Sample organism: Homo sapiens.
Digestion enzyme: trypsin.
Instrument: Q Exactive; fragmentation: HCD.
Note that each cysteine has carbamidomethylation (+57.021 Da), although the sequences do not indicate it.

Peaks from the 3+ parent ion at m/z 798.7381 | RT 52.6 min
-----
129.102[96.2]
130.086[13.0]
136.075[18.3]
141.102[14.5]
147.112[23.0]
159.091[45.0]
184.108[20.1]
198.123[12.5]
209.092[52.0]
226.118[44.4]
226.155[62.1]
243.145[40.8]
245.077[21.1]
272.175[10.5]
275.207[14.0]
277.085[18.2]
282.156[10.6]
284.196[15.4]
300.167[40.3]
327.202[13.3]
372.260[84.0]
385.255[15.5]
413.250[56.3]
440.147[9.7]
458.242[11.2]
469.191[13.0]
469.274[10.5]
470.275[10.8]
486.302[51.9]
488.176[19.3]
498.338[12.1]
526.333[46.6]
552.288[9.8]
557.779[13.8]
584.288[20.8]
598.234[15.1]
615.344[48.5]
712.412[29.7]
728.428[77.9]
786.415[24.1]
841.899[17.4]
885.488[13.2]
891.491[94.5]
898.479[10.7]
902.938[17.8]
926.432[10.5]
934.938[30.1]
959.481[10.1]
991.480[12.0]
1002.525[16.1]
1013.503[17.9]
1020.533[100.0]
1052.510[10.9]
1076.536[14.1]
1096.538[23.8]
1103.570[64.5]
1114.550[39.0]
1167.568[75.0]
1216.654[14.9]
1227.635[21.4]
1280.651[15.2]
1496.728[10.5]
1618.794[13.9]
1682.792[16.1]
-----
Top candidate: NKGIIWGEDTLM(+15.99)EYLENPKK
Posterior probability: 0.99
Other contenders: nothing close
Formula: C107H168N26O34S
Precursor mass error: -0.5 ppm
Intensity explained: 89%
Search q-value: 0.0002
Source protein: Cytochrome c (CYCS, P99999)
Residues: 55-74
Order not fixed by the main ion series: N1-K2, G7-E8
Peak annotations: 1020.533 y8, 129.102 y1-H2O, 891.491 y7, 372.260 y3, 728.428 y6, 1167.568 y9, 1103.570 y9-CH4SO, 226.155 PK internal, 413.250 b4, 486.302 y4, 615.344 y5, 526.333 b5, 159.091 imm(W), 226.118 b2-NH3, 243.145 b2, 300.167 b3, 1114.550 b10, 934.938 y15++, 712.412 b6, 1096.538 b10-H2O, 147.112 y1, 1227.635 b11, 245.077 ED internal, 584.288 y9++, 488.176 WGED internal, 136.075 imm(Y), 277.085 M(+15.99)E internal, 1013.503 b9, 902.938 y15-CH4SO++, 841.899 y14++, 1682.792 y14, 1002.525 y8-H2O, 385.255 a4, 284.196 GII internal, 1280.651 y10, 1216.654 y10-CH4SO, 1076.536 y18++, 275.207 y2, 1618.794 y14-CH4SO, 557.779 b10++, 130.086 y1-NH3, 198.123 b4-H2O++, 498.338 a5, 991.480 y16++, 470.275 GIIW internal, 898.479 b8, 282.156 b3-H2O, 469.274 y4-NH3, 926.432 y15-NH3++, 1496.728 y12, 959.481 y16-CH4SO++, 552.288 y9-CH4SO++, 440.147 M(+15.99)EY internal